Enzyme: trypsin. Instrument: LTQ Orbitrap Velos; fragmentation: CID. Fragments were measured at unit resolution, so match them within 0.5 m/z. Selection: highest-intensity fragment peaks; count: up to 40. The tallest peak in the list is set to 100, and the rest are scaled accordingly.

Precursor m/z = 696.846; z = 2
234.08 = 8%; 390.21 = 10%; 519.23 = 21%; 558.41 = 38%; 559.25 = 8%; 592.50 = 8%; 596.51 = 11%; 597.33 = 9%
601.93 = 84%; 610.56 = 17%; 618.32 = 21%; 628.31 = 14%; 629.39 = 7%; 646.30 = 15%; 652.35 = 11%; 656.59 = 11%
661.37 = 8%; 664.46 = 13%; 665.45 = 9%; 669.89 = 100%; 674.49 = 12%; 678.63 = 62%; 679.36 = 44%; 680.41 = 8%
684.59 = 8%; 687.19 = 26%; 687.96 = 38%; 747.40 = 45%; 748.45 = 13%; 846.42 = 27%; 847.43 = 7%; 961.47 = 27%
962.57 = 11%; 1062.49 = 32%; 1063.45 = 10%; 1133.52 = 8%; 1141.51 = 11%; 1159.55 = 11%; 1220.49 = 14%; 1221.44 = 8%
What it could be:
- ATSATDVEVEGVSK (almost certain, 99%)
Modifications: none | Chemical formula: C57H97N15O25 | Calculated monoisotopic mass: 1391.6780 Da | Share of listed intensity explained: 59% | Cleavages seen: 11 of 13 | Observed mass: 1391.677 Da | Order taken from the database: G11-V12, S13-K14
Annotation: {"234.08": "y2+", "390.21": "y4+", "519.23": "y5+", "558.41": "y11-H2O++", "601.93": "y12-H2O++", "618.32": "y6+", "628.31": "b7-H2O+", "629.39": "b7-H2O+ isotope", "646.30": "b7+", "652.35": "y13-H2O++", "661.37": "y13++", "687.96": "parent-H2O++", "747.40": "y7+", "748.45": "y7+ isotope", "846.42": "y8+", "847.43": "y8+ isotope", "961.47": "y9+", "962.57": "y9+ isotope", "1062.49": "y10+", "1063.45": "y10+ isotope", "1133.52": "y11+", "1141.51": "b12-H2O+", "1159.55": "b12+", "1220.49": "y12+", "1221.44": "y12+ isotope"}